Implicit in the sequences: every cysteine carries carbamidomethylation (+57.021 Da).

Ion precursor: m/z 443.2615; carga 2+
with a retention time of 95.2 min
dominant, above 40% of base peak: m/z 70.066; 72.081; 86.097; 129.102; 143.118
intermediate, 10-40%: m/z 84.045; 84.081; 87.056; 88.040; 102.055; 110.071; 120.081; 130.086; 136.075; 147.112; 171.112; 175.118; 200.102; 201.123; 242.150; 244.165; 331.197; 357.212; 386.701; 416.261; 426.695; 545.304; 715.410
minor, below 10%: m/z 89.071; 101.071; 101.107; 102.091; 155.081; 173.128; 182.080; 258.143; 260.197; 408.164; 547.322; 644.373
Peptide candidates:
1. VAAVEAVAR - 0.99
Molecular formula: C38H68N12O12
Monoisotopic mass: 884.5080 Da
Mass error: +0.5 ppm
Share of listed intensity explained: 33%
Cleavages seen: 5 of 8
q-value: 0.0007
From protein: Spectrin beta chain (sptbn2, A0AB32TRJ9)
Species: Danio rerio
Peak labels:
- y1, 175.12
- y4, 416.26
- y5, 545.30
- y6, 644.37
- y7, 715.41
- b2, 171.11
- b3, 242.15
- a2, 143.12
- imm(V), 72.08
- imm(E-H2O), 84.05
- imm(E), 102.06

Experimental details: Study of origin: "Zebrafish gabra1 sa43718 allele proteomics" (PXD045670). The biological source of the sample is Danio rerio. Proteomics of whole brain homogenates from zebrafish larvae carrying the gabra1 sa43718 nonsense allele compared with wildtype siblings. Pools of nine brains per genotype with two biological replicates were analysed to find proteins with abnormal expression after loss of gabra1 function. Recorded for this sample: material: whole brain homogenate. The sample was digested using trypsin. The instrument used was Q Exactive.